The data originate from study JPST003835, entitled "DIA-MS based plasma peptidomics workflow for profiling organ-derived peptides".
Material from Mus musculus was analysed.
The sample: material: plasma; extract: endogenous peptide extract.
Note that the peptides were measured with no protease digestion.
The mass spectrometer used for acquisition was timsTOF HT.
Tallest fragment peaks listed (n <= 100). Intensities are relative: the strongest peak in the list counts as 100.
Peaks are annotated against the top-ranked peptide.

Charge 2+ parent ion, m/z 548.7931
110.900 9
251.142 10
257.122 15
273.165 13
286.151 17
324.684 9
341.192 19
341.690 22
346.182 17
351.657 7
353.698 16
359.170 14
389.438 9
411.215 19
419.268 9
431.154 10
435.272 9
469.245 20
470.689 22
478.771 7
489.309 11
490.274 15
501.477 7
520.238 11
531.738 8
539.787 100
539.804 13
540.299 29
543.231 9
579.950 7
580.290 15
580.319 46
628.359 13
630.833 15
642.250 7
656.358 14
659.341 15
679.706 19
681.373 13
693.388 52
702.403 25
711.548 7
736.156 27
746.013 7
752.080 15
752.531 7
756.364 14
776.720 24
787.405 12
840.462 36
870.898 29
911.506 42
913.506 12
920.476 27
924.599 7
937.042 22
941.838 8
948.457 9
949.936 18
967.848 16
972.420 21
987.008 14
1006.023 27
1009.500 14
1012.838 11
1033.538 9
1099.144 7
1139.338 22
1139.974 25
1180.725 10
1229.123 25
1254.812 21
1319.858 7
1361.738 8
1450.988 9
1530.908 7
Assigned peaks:
y4: 580.319
y5: 693.388
y6: 840.462
y7: 911.506
b3: 257.122
b6-17: 656.358
b8-17: 948.457
prec-18^2: 539.787
Rank 1: QGAFLREYL, 95%
Elemental formula: C51H77N13O14; Monoisotopic mass: 1095.5713 Da; Matched intensity: 24%; Bond coverage: 4 of 8; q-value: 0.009; Species: Mus musculus; Measured neutral mass: 1095.572 Da; Residues whose order the peaks leave open: Q1-G2, R6-L9